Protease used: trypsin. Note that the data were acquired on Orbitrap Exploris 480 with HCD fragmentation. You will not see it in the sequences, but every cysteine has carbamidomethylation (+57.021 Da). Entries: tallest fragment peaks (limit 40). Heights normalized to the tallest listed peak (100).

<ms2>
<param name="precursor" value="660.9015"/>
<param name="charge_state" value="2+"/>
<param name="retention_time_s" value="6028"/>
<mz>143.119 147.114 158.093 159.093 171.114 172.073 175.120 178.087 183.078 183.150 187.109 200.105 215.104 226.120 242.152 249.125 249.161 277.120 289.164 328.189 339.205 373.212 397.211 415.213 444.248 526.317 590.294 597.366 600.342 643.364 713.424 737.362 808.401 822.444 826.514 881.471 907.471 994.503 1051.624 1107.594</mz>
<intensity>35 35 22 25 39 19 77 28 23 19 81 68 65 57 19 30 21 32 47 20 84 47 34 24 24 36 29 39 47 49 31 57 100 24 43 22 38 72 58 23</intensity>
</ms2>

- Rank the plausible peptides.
  GLVPQLIGVAPEK
Certainty: 99%
Alternatives: -

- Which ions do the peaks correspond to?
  {"143.119": "a2", "147.114": "y1", "171.114": "b2", "339.205": "int PQL", "373.212": "y3", "397.211": "int VAPE", "444.248": "y4", "526.317": "y10^2", "600.342": "y6", "713.424": "y7", "826.514": "y8", "1051.624": "y10"}
Likely co-fragmented peptide: DVLSVAFSVDNR [z=2] - y1 175.120, b2 215.104, y2 289.164, b3 328.189, y5 590.294, y6 737.362, y7 808.401, y8 907.471, y9 994.503, y10 1107.594